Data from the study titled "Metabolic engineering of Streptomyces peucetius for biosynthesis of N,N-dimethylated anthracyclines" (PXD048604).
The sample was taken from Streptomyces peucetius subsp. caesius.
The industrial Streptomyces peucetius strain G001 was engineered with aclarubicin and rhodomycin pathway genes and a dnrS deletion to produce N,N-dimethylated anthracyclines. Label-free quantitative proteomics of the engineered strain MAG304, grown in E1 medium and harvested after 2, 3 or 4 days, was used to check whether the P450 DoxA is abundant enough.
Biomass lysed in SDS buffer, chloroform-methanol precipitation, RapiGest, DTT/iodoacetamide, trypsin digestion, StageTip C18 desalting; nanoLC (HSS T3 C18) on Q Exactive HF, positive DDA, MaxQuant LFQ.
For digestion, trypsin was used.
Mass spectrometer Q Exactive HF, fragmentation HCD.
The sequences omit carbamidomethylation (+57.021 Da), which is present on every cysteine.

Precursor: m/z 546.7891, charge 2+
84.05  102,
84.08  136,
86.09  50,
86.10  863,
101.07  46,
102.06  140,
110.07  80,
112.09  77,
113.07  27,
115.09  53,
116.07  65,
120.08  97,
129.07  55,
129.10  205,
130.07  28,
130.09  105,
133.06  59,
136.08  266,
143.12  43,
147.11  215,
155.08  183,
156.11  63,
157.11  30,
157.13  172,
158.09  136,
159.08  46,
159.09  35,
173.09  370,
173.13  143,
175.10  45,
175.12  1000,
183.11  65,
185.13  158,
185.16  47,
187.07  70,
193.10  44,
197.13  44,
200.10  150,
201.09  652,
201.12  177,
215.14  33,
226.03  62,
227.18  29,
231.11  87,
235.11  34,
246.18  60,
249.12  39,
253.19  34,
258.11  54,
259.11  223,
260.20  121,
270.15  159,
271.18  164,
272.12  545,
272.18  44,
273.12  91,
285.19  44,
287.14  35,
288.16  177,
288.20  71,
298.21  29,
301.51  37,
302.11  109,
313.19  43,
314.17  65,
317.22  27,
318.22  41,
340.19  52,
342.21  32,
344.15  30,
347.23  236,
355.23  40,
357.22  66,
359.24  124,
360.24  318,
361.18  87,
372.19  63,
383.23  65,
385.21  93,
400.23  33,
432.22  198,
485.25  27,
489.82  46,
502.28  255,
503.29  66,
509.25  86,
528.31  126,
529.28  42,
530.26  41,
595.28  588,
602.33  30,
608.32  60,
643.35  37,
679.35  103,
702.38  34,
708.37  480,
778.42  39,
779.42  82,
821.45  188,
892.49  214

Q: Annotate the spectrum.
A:
ion	m/z
imm. E-H2O	84.05
imm. L/I	86.10
imm. E	102.06
imm. R-NH3	112.09
imm. Y	136.08
y1-H2O	157.11
internal-AL-CO	157.13
y1-NH3	158.09
internal-AD-CO	159.08
a2	173.09
y1	175.12
internal-AL	185.13
internal-AD	187.07
b2	201.09
internal-LL	227.18
internal-YA	235.11
internal-AAD	258.11
b3	272.12
y2-NH3	273.12
internal-ALL	298.21
internal-EAL	314.17
y3-NH3	344.15
a4	357.22
y3	361.18
b4	385.21
y4	432.22
y5	595.28
y6	708.37
y7	821.45
y8	892.49

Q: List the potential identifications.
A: AEALLYAADR, probability 99%

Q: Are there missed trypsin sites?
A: It has none.

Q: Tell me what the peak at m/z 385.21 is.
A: The ion at m/z 385.21 is b4, corresponding to the first 4 residues (AEAL), charge 1+.